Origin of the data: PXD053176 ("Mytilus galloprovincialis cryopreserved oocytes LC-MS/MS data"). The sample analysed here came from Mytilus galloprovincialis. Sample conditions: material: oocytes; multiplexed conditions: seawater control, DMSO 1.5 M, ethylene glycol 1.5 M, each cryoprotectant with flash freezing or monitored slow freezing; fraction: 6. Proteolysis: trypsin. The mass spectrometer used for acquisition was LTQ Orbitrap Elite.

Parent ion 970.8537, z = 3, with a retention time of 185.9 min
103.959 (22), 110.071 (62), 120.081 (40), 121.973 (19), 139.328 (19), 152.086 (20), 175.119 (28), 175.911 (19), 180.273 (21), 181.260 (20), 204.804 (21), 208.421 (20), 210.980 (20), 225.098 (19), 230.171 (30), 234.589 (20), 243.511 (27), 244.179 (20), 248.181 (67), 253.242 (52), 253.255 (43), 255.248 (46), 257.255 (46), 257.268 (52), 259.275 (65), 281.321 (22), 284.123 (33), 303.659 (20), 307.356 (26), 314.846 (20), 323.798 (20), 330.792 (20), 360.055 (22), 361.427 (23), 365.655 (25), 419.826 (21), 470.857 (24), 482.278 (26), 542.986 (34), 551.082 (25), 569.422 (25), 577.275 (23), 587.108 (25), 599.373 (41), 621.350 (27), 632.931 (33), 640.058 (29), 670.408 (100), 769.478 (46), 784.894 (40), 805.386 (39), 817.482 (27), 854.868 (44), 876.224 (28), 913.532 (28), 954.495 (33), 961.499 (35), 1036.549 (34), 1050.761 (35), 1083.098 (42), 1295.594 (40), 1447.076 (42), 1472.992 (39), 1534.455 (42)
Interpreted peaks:
| m/z | ion |
|---|---|
| 670.408 | b4 |
| 769.478 | b5 |
| 599.373 | b3 |
| 230.171 | intact tag |
| 913.532 | b7 |
| 175.119 | y1 |
| 817.482 | y7 |
Peptide: (+229.16)-LQQAVGSTC(+57.02)IVTESNYLEVITSLR (fairly high)
PTMs: a TMT 6/10/11-plex tag on the N-terminus and carbamidomethylation on C9
Molecular formula: C123[13C]4H213N32[15N]O42S
Matched intensity: 15%
Neutral mass: 2909.539 Da